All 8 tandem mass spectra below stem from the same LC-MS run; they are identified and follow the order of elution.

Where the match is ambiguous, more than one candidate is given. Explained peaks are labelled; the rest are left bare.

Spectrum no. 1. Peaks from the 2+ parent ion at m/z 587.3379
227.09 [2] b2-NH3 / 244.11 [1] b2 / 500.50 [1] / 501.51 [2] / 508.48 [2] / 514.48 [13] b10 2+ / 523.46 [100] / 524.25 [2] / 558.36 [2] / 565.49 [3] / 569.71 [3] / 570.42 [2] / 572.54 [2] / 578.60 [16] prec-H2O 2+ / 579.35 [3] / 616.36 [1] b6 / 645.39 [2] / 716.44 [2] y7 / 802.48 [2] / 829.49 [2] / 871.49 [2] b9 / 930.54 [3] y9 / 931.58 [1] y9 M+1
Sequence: SRTIASPSARK (confidence 0.99)
Explained intensity: 25%
Bonds covered: 5 of 10

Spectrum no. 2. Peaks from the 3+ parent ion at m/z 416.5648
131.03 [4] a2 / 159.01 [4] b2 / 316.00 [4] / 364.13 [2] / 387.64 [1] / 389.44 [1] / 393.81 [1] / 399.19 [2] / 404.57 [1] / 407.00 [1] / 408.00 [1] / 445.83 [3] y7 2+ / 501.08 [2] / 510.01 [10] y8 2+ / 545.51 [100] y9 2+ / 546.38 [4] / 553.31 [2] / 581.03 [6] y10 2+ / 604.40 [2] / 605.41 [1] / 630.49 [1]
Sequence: SAAQLMETIRK (confidence 0.99)
Explained intensity: 83%
Bonds covered: 4 of 10

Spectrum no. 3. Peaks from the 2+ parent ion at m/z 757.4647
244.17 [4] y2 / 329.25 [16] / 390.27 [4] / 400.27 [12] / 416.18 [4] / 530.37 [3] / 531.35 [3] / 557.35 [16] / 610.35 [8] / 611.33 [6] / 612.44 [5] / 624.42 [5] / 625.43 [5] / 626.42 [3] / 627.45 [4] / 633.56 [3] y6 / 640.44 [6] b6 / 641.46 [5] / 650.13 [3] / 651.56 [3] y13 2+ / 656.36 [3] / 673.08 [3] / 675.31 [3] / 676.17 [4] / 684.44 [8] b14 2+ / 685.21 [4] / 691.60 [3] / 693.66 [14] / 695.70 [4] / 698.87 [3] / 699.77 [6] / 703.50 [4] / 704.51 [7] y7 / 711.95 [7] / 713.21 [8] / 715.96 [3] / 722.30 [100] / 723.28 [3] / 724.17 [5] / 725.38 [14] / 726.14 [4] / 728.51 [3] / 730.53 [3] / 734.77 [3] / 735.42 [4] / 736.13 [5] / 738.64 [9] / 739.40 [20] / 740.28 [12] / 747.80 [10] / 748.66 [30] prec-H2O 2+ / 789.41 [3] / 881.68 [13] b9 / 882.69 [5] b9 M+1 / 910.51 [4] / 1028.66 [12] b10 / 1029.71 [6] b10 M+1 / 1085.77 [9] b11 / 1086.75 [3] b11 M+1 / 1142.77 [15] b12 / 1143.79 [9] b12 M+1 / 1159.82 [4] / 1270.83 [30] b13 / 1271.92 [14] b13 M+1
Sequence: VIARTVLGAFGGKPK (confidence 0.99)
Explained intensity: 32%
Bonds covered: 9 of 14

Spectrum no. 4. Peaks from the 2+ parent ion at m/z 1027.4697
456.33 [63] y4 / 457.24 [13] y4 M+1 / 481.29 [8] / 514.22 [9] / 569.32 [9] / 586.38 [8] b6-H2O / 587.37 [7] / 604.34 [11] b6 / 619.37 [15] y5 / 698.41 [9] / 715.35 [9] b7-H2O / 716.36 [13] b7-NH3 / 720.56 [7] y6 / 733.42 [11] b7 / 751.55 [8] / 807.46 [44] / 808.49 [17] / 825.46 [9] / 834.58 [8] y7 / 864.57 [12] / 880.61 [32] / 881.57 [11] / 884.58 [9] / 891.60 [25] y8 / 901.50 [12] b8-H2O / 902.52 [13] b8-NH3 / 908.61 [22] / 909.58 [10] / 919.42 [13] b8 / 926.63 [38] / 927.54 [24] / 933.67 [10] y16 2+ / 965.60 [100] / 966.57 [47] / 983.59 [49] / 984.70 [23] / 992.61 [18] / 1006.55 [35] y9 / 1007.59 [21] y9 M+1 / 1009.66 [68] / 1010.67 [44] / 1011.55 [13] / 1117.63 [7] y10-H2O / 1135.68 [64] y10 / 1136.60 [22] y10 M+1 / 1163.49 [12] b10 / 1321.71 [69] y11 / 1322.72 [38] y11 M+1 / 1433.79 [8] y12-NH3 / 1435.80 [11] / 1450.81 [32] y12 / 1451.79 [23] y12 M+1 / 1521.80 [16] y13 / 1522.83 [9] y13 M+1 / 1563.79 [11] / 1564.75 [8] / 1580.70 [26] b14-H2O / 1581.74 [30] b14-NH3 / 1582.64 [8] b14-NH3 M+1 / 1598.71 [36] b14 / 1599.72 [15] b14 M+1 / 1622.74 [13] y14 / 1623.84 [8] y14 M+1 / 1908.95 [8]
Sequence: TSNETAEWEDGNTYPVIK (confidence 0.99)
Explained intensity: 52%
Bonds covered: 12 of 17

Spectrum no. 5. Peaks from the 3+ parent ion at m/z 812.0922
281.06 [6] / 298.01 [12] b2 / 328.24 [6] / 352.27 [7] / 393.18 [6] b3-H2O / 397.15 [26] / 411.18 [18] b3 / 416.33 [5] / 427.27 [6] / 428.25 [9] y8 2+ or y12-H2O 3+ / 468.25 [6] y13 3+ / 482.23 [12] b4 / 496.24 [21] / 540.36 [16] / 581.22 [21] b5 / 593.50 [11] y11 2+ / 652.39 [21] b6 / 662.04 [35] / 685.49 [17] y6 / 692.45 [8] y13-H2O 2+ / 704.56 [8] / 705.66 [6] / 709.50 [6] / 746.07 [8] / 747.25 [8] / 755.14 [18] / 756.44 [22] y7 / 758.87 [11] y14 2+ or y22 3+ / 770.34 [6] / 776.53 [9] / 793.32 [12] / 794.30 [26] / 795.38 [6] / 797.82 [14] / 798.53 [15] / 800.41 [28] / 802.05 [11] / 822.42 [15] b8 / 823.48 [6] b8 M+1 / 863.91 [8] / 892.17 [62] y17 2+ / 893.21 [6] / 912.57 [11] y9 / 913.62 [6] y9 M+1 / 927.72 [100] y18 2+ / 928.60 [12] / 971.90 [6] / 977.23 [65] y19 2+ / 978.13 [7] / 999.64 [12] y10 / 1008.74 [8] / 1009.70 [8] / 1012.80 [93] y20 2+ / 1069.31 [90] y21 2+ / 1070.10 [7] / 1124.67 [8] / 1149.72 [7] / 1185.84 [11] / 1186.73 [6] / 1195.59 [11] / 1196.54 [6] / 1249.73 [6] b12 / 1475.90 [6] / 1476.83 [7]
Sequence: C(cam)HLAVAGLPNTDWSGVAPRIATK (confidence 0.99)
Explained intensity: 60%
Bonds covered: 12 of 22

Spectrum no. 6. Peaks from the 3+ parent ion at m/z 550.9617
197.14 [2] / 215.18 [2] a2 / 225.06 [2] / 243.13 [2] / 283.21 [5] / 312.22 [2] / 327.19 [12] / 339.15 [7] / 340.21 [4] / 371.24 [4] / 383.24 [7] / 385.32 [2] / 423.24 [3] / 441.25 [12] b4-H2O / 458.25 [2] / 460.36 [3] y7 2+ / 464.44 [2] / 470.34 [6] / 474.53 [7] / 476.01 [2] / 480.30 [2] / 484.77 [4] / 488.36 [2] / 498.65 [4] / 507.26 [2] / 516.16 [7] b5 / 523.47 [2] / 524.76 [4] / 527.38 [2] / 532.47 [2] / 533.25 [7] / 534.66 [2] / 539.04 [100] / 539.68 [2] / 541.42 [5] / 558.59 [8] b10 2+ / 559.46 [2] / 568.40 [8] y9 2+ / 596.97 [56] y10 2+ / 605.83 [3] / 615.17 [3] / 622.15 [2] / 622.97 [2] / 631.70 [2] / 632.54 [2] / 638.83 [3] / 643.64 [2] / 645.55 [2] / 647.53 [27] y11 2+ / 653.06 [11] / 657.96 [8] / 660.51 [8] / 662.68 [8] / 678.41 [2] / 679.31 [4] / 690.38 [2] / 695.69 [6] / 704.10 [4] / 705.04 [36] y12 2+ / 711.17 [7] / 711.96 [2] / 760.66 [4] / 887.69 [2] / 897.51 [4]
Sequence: EIDTGSELRNILYK (confidence 0.99)
Explained intensity: 34%
Bonds covered: 6 of 13

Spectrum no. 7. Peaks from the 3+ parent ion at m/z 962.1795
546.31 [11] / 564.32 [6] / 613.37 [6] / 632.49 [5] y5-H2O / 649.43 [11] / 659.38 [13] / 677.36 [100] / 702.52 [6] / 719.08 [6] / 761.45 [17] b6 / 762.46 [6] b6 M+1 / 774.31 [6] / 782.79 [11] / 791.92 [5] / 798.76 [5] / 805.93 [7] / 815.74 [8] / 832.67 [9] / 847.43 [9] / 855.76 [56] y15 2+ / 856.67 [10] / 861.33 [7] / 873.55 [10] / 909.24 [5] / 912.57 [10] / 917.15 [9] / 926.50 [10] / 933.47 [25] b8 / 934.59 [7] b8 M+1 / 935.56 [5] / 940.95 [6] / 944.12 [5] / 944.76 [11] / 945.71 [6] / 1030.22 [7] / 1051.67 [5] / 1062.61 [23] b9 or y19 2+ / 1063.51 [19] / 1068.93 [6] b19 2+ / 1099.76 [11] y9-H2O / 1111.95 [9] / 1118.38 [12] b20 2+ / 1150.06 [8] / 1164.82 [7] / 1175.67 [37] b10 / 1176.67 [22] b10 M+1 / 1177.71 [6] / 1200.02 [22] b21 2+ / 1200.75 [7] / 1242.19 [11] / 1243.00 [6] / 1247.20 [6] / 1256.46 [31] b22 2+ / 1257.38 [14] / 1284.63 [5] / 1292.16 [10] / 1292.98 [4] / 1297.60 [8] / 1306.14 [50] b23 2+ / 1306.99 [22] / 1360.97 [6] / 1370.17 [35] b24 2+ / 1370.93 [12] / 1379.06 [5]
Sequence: VFNREDGDELPPGVNQLVRVYIVQK (confidence 0.90)
Explained intensity: 43%
Bonds covered: 9 of 24

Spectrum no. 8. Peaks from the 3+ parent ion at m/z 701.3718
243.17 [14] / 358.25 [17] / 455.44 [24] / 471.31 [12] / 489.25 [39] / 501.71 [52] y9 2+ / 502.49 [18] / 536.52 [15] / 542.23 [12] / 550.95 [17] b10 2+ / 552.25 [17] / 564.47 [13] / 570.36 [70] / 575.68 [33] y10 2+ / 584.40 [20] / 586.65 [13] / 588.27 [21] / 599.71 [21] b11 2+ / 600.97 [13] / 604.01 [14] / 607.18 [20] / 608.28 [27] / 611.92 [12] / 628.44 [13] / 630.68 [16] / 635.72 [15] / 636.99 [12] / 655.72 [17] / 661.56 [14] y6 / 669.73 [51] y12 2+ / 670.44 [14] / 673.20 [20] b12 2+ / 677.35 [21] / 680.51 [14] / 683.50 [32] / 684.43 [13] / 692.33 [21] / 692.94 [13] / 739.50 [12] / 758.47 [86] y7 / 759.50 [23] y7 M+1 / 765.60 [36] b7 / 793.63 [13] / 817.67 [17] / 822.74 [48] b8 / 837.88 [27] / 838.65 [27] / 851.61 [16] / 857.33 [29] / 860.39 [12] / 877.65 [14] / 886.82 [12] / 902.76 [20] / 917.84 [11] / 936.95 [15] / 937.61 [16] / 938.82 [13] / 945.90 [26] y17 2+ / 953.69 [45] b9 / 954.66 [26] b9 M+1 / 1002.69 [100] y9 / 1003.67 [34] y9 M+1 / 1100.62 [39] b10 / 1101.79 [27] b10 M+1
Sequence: LVEPVNLGMFPFPEISGQK (confidence 0.90)
Explained intensity: 45%
Bonds covered: 8 of 18

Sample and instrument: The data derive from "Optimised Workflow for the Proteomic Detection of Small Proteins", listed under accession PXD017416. The specimen is from Bacillus subtilis subsp. subtilis str. 168. Sample details: strain: 168 trp+; material: cells (intracellular proteins); extract: Lys-C digest; method: LTQ Orbitrap Elite, CID. Fragmentation used: CID. Fragment tolerance: 0.5 m/z.